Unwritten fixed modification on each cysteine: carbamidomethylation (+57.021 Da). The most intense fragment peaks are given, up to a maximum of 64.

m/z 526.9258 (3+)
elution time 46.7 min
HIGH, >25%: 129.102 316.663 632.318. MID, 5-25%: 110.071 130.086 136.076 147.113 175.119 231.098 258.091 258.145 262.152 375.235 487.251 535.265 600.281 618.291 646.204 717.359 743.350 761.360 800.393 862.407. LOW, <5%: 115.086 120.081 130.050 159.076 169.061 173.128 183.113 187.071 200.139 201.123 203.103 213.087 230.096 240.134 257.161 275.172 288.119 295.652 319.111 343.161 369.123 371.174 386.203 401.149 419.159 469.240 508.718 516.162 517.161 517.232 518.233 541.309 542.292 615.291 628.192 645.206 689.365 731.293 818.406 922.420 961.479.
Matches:
1) AKGETMVTEPCLSR	0.99
Monoisotopic mass: 1577.7542 Da
Precursor mass error: +0.9 ppm
Explained intensity: 73%
Bonds covered: 12 of 13
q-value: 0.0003
Precursor neutral mass: 1577.756 Da
Residues the ladder does not order: A1-K2
Fragment matches: {"120.081": "b3-H2O²⁺", "159.076": "int(GE-CO)", "169.061": "int(GE-H2O)", "173.128": "int(VT-CO)", "175.119": "y1", "183.113": "b2-NH3", "187.071": "int(GE)", "200.139": "b2", "201.123": "int(VT)", "203.103": "int(ET-CO)", "213.087": "int(ET-H2O)", "230.096": "int(PC-CO)", "231.098": "int(ET)", "240.134": "b3-NH3", "257.161": "b3", "258.091": "int(PC)", "262.152": "y2", "288.119": "int(GET)", "316.663": "y5²⁺", "371.174": "int(PCL)", "375.235": "y3", "386.203": "b4", "419.159": "int(GETM)", "469.240": "b5-H2O", "487.251": "b5", "535.265": "y4", "600.281": "b6-H2O", "615.291": "y5-NH3", "618.291": "b6", "632.318": "y5", "689.365": "a7", "717.359": "b7", "743.350": "y6-H2O", "761.360": "y6", "800.393": "b8-H2O", "818.406": "b8", "862.407": "y7", "961.479": "y8"}

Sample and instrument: Digestion of the proteins employed trypsin. Instrument: Orbitrap Exploris 480 (fragmentation by HCD).